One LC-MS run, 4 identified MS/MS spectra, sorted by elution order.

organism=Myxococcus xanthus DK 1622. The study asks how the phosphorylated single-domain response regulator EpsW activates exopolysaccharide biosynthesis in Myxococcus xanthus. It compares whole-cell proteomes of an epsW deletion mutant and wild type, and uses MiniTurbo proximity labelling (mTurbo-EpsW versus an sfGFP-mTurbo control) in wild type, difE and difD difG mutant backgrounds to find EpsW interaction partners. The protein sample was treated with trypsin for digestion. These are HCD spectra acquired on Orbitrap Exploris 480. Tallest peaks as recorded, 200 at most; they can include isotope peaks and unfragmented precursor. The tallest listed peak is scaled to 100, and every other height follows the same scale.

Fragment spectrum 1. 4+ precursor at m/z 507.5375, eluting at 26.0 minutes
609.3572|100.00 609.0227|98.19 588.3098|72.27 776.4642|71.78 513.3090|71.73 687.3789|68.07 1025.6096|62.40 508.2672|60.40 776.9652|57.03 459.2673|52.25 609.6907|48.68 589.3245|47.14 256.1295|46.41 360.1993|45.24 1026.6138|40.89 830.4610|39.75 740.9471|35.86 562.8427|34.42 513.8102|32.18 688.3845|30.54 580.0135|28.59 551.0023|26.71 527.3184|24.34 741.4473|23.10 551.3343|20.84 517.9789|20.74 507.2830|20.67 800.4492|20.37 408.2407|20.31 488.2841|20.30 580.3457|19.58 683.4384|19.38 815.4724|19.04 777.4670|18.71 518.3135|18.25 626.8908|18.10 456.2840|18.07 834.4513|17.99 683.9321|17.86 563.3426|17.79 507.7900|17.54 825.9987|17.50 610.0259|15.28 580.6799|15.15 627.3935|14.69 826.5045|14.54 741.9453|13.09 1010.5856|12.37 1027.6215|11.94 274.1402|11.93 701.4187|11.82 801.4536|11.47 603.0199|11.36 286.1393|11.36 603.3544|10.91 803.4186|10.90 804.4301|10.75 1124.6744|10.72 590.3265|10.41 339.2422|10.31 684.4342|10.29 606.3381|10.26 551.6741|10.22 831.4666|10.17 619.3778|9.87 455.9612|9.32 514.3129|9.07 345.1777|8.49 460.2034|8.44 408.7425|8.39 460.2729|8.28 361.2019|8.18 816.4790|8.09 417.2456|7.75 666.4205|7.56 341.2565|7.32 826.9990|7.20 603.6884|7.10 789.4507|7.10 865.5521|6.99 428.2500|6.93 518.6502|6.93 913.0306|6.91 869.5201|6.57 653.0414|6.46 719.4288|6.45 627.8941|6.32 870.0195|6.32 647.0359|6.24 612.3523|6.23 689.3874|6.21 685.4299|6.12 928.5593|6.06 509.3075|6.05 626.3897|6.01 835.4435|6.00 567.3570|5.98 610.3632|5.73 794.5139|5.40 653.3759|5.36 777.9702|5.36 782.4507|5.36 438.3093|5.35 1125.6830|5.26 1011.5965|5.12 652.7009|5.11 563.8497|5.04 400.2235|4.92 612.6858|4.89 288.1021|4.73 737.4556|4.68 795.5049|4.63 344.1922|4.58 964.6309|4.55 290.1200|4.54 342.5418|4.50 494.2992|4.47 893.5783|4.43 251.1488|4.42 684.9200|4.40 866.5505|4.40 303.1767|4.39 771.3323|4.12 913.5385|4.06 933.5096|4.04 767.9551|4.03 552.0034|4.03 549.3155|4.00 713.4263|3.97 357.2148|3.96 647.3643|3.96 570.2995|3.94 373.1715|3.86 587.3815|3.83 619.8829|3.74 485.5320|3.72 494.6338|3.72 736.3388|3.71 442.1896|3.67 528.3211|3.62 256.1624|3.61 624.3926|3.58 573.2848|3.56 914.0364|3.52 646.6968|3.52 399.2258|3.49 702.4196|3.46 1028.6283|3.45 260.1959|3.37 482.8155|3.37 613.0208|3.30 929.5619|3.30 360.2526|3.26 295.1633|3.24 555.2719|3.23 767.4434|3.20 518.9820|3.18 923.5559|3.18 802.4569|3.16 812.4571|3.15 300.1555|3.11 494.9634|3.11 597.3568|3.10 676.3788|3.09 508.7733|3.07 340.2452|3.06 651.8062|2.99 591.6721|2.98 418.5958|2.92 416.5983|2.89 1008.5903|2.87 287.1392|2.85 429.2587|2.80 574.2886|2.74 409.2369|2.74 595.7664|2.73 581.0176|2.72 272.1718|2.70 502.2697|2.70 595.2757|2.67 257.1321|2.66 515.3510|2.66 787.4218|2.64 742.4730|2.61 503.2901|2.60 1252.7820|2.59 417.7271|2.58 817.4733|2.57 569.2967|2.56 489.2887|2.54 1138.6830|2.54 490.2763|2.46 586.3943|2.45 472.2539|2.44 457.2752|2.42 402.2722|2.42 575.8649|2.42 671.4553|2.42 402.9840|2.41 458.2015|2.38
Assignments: {"256.1295": "int(SSV-18)", "257.1321": "int(SSV-18)+i", "274.1402": "int(SSV)", "286.1393": "int(VAD)", "290.1200": "b3", "300.1555": "int(ADL)", "303.1767": "y3", "339.2422": "int(PLK)", "340.2452": "int(PLK)+i", "341.2565": "int(LKV)", "342.5418": "y10^3", "344.1922": "y7^2", "345.1777": "int(SSVA)", "357.2148": "int(DLK)", "360.1993": "y4", "361.2019": "y4+i", "373.1715": "int(SVAD)", "399.2258": "int(VADL)", "408.2407": "y8^2", "408.7425": "y8^2+i", "428.2500": "int(ADLK)", "438.3093": "int(LKVP)", "455.9612": "y13^3", "456.2840": "int(DLKV)", "459.2673": "y5", "460.2729": "y5+i", "494.2992": "y14^3", "494.6338": "y14^3+i", "494.9634": "y14^3+2i", "513.3090": "y10^2", "513.8102": "y10^2+i", "514.3129": "y10^2+2i", "517.9789": "y15^3", "518.3135": "y15^3+i", "518.6502": "y15^3+2i", "518.9820": "y15^3+3i", "551.0023": "y16^3", "551.3343": "y16^3+i", "551.6741": "y16^3+2i", "552.0034": "y16^3+3i", "562.8427": "y11^2", "563.3426": "y11^2+i", "563.8497": "y11^2+2i", "570.2995": "y6-18", "580.0135": "y17^3", "580.3457": "y17^3+i", "580.6799": "y17^3+2i", "581.0176": "y17^3+3i", "588.3098": "y6", "609.0227": "y18^3", "609.3572": "y18^3+i", "609.6907": "y18^3+2i", "610.0259": "y18^3+3i", "626.8908": "y12^2", "627.3935": "y12^2+i", "627.8941": "y12^2+2i", "652.7009": "y19^3", "653.0414": "y19^3+i", "653.3759": "y19^3+2i", "666.4205": "int(PLKVEV)", "676.3788": "parent^3", "683.4384": "y13^2", "687.3789": "y7", "688.3845": "y7+i", "689.3874": "y7+2i", "740.9471": "y14^2", "741.4473": "y14^2+i", "741.9453": "y14^2+2i", "767.9551": "y15-17^2", "776.4642": "y15^2", "776.9652": "y15^2+i", "777.4670": "y15^2+2i", "777.9702": "y15^2+3i", "815.4724": "y8", "816.4790": "y8+i", "825.9987": "y16^2", "826.5045": "y16^2+i", "826.9990": "y16^2+2i", "869.5201": "y17^2", "870.0195": "y17^2+i", "913.0306": "y18^2", "913.5385": "y18^2+i", "914.0364": "y18^2+2i", "928.5593": "y9", "929.5619": "y9+i", "1008.5903": "y10-17", "1025.6096": "y10", "1026.6138": "y10+i", "1027.6215": "y10+2i", "1028.6283": "y10+3i", "1124.6744": "y11", "1125.6830": "y11+i", "1252.7820": "y12"}
Top hit: AMSSVADLKVPLKVEVGAGR [high, 99%]
Calculated mass: 2026.1245 Da
Bond coverage: 17 of 19
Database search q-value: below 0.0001

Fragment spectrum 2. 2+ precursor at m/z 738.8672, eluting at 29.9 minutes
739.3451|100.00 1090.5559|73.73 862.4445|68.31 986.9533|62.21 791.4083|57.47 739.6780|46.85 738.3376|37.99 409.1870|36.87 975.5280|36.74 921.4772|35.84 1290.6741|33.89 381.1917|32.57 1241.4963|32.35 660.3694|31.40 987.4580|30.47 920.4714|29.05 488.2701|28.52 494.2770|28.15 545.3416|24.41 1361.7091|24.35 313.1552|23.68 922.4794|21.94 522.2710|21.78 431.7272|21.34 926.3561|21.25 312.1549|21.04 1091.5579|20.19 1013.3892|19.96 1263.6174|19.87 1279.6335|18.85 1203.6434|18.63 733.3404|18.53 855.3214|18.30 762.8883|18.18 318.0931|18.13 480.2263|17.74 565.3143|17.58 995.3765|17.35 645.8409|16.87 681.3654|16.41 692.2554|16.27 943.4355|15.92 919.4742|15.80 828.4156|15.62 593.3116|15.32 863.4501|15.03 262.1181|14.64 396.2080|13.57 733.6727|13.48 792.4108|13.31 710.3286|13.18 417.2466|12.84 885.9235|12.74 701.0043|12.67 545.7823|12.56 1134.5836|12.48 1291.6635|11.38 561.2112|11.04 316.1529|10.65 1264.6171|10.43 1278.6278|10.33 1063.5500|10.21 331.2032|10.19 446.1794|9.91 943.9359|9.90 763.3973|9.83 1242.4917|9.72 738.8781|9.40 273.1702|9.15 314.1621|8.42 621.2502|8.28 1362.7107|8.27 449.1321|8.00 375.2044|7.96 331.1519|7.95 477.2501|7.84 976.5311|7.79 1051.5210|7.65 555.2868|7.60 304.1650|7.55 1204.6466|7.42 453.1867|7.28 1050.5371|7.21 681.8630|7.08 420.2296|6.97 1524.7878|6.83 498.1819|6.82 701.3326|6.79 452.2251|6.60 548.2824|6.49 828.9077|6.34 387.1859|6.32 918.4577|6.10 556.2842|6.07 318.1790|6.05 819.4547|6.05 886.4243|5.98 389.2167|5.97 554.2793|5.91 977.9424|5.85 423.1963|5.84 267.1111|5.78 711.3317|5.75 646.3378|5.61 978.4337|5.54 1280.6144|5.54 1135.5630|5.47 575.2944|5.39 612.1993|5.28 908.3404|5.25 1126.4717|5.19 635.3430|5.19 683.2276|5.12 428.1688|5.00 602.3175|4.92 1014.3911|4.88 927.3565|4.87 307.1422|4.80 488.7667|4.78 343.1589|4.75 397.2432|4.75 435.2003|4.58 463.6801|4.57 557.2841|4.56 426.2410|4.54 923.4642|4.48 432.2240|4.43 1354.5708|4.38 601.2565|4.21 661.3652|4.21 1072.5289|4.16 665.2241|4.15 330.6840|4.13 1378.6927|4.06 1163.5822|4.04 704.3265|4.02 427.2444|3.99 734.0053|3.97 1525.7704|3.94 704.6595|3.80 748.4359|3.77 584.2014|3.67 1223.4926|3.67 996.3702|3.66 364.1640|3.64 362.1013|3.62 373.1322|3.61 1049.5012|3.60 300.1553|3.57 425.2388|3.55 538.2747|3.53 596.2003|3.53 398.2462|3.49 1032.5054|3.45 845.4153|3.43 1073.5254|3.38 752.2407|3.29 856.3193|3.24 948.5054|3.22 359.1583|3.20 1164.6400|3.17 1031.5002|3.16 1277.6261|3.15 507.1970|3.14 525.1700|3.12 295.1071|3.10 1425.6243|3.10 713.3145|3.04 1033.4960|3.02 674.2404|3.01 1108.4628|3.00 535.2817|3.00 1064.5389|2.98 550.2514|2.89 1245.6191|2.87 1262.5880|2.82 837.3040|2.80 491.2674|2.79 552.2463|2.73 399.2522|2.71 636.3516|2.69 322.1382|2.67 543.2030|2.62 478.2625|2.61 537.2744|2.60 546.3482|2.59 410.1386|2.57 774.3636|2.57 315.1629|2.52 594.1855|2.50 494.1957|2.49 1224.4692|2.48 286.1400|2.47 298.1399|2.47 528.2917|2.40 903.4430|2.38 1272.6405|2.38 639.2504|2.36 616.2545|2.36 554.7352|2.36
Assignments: {"304.1650": "y2", "343.1589": "b3", "417.2466": "y3", "635.3430": "y5", "636.3516": "y5+i", "748.4359": "y6", "948.5054": "y8", "1063.5500": "y9", "1134.5836": "y10", "1245.6191": "y11-18", "1263.6174": "y11", "1264.6171": "y11+i"}
Top hit: NVEADEAIFALER [fairly high, 90%]
Calculated mass: 1475.7256 Da
Bond coverage: 8 of 12
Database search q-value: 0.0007
Further peaks fit a co-eluting peptide: DKSDDMYASIDLAMDKIER, 3+, precursor 739.35. Ions: y4 545.3416, y5 660.3694, b6 692.2554, y6 791.4083, b7 855.3214, y7 862.4445, b8 926.3561, y8 975.5280, b9 1013.3892, y9 1090.5559, b10 1126.4717, y10 1203.6434, b11 1241.4963, y11 1290.6741, y12 1361.7091, b13 1425.6243

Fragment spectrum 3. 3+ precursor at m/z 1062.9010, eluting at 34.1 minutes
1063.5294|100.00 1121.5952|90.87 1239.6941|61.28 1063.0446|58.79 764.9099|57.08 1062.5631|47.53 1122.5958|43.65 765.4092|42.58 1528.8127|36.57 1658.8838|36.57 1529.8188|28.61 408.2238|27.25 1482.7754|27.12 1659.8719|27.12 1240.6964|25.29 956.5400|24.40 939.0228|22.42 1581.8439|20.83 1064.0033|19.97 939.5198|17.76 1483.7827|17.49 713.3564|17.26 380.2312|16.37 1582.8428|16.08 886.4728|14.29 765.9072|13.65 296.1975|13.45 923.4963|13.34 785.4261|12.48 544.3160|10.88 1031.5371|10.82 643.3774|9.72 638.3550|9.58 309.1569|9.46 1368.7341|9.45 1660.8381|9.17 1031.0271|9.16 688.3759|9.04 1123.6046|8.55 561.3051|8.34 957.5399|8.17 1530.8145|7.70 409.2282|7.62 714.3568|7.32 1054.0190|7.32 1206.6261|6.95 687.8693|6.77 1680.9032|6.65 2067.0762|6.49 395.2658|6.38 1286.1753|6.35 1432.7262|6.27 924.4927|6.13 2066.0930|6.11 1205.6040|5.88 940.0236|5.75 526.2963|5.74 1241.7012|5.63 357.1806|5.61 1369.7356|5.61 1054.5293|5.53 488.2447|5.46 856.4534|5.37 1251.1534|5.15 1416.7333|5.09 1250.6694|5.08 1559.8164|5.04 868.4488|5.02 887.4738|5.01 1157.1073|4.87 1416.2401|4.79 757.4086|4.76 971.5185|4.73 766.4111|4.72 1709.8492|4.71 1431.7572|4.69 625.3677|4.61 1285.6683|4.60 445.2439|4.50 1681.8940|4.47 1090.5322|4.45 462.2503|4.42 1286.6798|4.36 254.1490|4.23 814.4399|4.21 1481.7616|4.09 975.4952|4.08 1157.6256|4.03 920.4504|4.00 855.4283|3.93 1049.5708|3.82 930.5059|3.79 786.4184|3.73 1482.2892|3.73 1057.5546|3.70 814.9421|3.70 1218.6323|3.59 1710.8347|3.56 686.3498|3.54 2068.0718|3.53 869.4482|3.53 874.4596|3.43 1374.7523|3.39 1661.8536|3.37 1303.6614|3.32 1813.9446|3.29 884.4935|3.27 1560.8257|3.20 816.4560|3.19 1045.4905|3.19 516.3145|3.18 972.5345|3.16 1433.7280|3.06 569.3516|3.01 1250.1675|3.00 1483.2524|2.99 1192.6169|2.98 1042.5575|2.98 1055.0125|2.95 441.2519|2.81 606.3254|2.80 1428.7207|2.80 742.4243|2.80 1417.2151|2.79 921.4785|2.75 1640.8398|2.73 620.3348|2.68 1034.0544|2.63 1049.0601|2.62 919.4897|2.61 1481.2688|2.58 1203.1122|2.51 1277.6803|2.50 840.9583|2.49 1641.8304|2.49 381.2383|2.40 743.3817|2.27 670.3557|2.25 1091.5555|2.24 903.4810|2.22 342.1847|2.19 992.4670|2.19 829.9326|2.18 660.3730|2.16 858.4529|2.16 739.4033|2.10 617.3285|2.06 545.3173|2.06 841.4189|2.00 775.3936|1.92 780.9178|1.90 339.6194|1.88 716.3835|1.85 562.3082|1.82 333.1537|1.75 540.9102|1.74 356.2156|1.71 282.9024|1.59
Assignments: {"254.1490": "int(VPG)", "309.1569": "int(PGPG)", "333.1537": "int(GGFA)", "342.1847": "int(PLM)", "356.2156": "b3", "357.1806": "y6^2", "408.2238": "int(PGPGV)", "409.2282": "int(PGPGV)+i", "441.2519": "int(PLMV)", "462.2503": "y8^2", "488.2447": "y4", "561.3051": "y10^2", "617.3285": "b6", "620.3348": "int(PIPQPS)", "660.3730": "a7", "670.3557": "b7-18", "687.8693": "y13^2", "688.3759": "b7", "713.3564": "y6", "714.3568": "y6+i", "716.3835": "y14^2", "764.9099": "y15^2", "765.4092": "y15^2+i", "765.9072": "y15^2+2i", "766.4111": "y15^2+3i", "775.3936": "b8", "814.4399": "y16^2", "814.9421": "y16^2+i", "829.9326": "b16^2", "856.4534": "b9-18", "874.4596": "b9", "923.4963": "y8", "924.4927": "y8+i", "975.4952": "b10", "1049.0601": "y20^2", "1049.5708": "y20^2+i", "1090.5322": "b11", "1121.5952": "y10", "1122.5958": "y10+i", "1123.6046": "y10+2i", "1157.1073": "y22^2", "1218.6323": "b12", "1250.1675": "y24^2", "1250.6694": "y24^2+i", "1277.6803": "y12", "1285.6683": "y25^2", "1286.1753": "y25^2+i", "1286.6798": "y25^2+2i", "1374.7523": "y13", "1416.2401": "y28^2", "1416.7333": "y28^2+i", "1431.7572": "y14", "1528.8127": "y15", "1529.8188": "y15+i", "1530.8145": "y15+2i", "1559.8164": "b15", "1560.8257": "b15+i", "1658.8838": "b16", "2066.0930": "b21"}
Top hit: LLEGGFASVTDKPLMVPGPGVPTPIPQPSER [high, 99%]
Calculated mass: 3185.6795 Da
Bond coverage: 17 of 30
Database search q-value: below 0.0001

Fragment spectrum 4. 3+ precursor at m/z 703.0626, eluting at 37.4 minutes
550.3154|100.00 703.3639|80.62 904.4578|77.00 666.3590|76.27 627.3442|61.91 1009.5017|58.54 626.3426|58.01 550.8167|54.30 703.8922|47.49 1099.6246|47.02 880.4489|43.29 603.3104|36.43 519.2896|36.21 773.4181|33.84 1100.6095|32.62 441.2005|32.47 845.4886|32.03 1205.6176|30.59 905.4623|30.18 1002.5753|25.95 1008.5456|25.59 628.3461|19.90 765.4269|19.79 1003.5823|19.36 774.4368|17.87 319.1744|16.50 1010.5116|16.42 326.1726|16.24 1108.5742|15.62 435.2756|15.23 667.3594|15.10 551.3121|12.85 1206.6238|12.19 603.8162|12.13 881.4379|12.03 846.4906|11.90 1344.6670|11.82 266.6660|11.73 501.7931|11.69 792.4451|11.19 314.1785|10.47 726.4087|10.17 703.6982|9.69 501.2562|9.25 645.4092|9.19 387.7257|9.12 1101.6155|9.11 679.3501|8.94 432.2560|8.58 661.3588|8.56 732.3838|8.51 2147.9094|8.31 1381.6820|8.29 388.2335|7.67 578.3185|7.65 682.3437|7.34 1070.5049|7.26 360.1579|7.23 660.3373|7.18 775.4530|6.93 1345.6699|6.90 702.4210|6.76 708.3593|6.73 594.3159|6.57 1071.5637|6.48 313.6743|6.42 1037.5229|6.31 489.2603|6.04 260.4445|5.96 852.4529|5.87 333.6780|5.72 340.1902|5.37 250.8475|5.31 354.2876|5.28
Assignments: {"266.6660": "b5^2", "387.7257": "b7^2", "435.2756": "b4", "501.7931": "y8^2", "550.3154": "y9^2", "550.8167": "y9^2+i", "645.4092": "b6", "679.3501": "y5", "765.4269": "b14^2", "774.4368": "b7", "792.4451": "y6", "845.4886": "b8", "846.4906": "b8+i", "1002.5753": "y8", "1003.5823": "y8+i", "1008.5456": "b9", "1099.6246": "y9"}
Top hit: HLALPLEAYPPLLTFQQR [high, 99%]
Calculated mass: 2106.1626 Da
Bond coverage: 10 of 17
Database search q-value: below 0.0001